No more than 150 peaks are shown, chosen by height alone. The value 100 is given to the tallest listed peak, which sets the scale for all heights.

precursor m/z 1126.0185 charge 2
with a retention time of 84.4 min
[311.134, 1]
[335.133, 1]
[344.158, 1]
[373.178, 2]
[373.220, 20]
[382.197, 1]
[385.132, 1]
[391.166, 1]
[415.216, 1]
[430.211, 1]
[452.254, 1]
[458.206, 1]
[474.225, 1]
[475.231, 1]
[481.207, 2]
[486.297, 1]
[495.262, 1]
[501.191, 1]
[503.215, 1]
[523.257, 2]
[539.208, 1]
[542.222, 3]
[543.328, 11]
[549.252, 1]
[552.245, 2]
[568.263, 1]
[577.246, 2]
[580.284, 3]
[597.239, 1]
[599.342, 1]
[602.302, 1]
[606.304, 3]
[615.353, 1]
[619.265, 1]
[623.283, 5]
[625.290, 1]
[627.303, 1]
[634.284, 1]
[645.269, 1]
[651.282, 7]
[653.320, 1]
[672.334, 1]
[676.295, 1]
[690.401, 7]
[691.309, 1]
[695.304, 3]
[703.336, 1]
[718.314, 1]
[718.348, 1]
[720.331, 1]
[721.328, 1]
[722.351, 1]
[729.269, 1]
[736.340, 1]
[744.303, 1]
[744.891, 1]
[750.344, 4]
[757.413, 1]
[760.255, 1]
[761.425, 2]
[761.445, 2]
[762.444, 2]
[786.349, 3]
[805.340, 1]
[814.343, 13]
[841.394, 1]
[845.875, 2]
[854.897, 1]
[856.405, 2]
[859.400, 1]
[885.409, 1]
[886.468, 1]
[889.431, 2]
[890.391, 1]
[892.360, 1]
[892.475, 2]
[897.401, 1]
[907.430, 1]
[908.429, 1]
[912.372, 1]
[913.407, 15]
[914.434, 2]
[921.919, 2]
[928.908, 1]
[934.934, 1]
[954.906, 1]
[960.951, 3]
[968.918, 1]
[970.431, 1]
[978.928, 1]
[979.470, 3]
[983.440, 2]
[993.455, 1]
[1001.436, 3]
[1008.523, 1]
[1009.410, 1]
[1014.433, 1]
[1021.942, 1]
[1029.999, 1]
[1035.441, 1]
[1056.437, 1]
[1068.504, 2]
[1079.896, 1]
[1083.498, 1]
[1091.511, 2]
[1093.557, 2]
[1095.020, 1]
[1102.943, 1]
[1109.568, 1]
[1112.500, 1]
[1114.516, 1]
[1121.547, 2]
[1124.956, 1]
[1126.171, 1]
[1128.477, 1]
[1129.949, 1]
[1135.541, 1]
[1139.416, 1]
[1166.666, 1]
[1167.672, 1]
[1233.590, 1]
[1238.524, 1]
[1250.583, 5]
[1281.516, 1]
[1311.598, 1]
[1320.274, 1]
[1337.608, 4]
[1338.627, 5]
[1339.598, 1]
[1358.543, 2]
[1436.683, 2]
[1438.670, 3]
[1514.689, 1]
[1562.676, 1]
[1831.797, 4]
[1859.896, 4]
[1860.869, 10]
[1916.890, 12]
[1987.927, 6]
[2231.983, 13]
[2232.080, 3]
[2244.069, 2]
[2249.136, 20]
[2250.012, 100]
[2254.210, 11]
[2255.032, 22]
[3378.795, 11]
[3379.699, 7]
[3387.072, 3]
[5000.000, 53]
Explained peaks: y3+ 373.22, y4+ 486.30, y5+ 543.33, y6+ 690.40, y7+ 761.43, y8+ 892.48, y10+ 1121.55, y11+ 1250.58, y12+ 1337.61, y13+ 1436.68, y16+ 1859.90, y17+ 1916.89, y18+ 1987.93, b4+ 391.17, b6+ 651.28, b7+ 814.34, b8+ 913.41, b12+ 1358.54, y16-NH3++ 921.92, a6+ 623.28, a7+ 786.35, prec+ 2250.01, int. GPYY 481.21, int. PYYV 523.26
Leading candidate: DFAGPYYVSEDNMAFGLPTR isolated at M+1
Confidence: good
PTMs: none | Calculated mass: 2249.0099 Da | Matched intensity: 43% | Bonds covered: 14 of 19 | Residues whose order the peaks leave open: D1-F2, P5-Y6, D11-N12, P18-R20

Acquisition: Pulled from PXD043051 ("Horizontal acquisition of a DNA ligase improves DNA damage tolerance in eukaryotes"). Sampled organism(s): Adineta vaga. The digestion used trypsin. The instrument used was timsTOF Pro.